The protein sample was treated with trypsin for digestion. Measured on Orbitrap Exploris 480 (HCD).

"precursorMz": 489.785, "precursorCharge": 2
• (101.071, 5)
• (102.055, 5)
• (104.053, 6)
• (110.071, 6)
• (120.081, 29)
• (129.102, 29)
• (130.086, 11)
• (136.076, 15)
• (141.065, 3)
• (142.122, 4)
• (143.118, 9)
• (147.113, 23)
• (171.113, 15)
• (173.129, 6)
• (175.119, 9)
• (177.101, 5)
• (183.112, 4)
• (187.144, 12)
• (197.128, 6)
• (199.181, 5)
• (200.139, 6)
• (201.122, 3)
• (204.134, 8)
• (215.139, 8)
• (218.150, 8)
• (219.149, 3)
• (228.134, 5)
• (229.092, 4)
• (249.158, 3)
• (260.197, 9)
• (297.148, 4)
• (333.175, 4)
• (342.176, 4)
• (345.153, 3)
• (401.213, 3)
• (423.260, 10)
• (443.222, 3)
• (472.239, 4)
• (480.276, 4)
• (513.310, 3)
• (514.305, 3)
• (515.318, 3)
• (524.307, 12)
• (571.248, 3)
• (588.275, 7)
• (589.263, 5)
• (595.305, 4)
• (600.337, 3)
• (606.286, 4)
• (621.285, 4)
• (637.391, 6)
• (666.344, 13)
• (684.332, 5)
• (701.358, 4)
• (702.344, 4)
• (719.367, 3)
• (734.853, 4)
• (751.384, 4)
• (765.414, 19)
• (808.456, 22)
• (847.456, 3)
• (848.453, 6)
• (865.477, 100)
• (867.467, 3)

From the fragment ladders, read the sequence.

The precursor ion (m/z 489.785, charge 2+) has a neutral mass of 977.555 Da.

y ladder, starting at 19.018 for water plus a proton, read from the C-terminus:
y1 147.113: +128.095 = K
y2 260.197: +113.084 = L/I
y3 423.260: +163.063 = Y
y4 524.307: +101.047 = T
y5 637.391: +113.084 = L/I
y7 808.456: +171.065 = a gap that fits G + N (order open)
y8 865.477: +57.021 = G
Subtracting the last y ion from MH+: 113.09 = L/I

The b series goes from the N-terminus, and its starting value is a proton (1.007):
b2 171.113: +170.106 = a gap that fits A + V, or G + L/I (order open)
b3 228.134: +57.021 = G
b4 342.176: +114.042 = N
b(n) 719.367: +377.191 = a stretch that the mass alone does not identify
Final b -> MH+ less water: 241.19 = a gap that fits K + L/I (order open)

The matched peptide is IGGNLTYLK, calculated mass 977.555 Da. Caveat: nothing in these steps tells L from I.

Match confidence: high
Peaks accounted for:
865.48	y8
129.10	y1-H2O
147.11	y1
808.46	y7
136.08	imm(Y)
171.11	b2
524.31	y4
187.14	LT-CO internal
130.09	y1-NH3
423.26	y3
260.20	y2
143.12	a2
215.14	LT internal
200.14	a3
848.45	y8-NH3
197.13	LT-H2O internal
637.39	y5
228.13	b3
342.18	b4
229.09	GGN internal
702.34	b7-NH3
701.36	b7-H2O
719.37	b7